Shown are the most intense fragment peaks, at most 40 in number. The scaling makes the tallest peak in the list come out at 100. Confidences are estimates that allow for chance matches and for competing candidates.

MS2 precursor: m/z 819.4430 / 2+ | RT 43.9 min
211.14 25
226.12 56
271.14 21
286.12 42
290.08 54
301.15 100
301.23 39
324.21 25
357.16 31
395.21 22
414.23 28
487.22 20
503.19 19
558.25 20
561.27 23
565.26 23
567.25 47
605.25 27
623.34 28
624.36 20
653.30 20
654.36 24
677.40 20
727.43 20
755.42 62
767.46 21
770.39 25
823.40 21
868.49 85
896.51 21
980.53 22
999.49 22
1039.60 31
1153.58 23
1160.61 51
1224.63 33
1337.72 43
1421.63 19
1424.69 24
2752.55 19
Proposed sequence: TPLLMQALPMGALPQG
Confidence in the match: fairly high
Modifications: none
Precursor error: +2.1 ppm
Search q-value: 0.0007
Residues whose order the peaks leave open: T1-A7, P9-G11, P14-G16
Fragment ions: 286.12 (PMG internal) | 301.15 (y3) | 357.16 (PMGA internal) | 414.23 (y4) | 654.36 (PLLMQA internal) | 755.42 (b7) | 770.39 (y8) | 868.49 (b8) | 1153.58 (b11) | 1224.63 (b12) | 1337.72 (b13)

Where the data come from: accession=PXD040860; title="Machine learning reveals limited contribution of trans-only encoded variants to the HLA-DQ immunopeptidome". Taxon: Homo sapiens. Recorded for this sample: run type: fraction series; strain: IHW09013; material: HLA-homozygous B lymphoblastoid cells; medium: RPMI with 15% fetal bovine serum and sodium pyruvate; extract: HLA-DQ-bound peptides (SPVL3 antibody affinity eluate); fraction: RP-HPLC fraction 27. The peptides were measured without protease digestion. Instrument used: TripleTOF 5600.